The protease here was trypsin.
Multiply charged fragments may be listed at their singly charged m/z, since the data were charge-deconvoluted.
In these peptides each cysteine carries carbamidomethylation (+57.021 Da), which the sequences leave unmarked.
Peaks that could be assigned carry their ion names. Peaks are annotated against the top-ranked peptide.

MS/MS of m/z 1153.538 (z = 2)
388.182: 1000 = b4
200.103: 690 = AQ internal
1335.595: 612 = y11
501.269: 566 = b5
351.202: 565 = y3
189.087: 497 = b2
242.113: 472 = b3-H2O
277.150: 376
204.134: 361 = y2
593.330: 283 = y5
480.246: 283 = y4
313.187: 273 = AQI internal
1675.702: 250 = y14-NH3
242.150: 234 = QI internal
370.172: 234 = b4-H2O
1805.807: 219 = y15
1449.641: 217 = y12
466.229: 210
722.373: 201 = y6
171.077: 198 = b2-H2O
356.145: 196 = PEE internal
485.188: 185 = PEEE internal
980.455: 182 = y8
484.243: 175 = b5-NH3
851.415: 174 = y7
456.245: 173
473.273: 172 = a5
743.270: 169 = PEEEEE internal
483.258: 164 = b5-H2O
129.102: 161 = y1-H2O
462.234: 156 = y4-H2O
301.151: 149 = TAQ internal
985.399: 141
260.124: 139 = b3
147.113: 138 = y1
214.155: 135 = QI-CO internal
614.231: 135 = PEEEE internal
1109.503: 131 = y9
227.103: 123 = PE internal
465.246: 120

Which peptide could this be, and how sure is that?
STAQIIQDNPEEEEELEFGK
ID confidence: confident
Runners-up: none found

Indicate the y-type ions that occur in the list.
y1, y2, y3, y4, y5, y6, y7, y8, y9, y11, y12 and y15.

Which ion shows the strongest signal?
The signal at m/z 388.182 corresponds to b4, namely the first 4 residues (STAQ), charge 1+.

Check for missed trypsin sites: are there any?
None.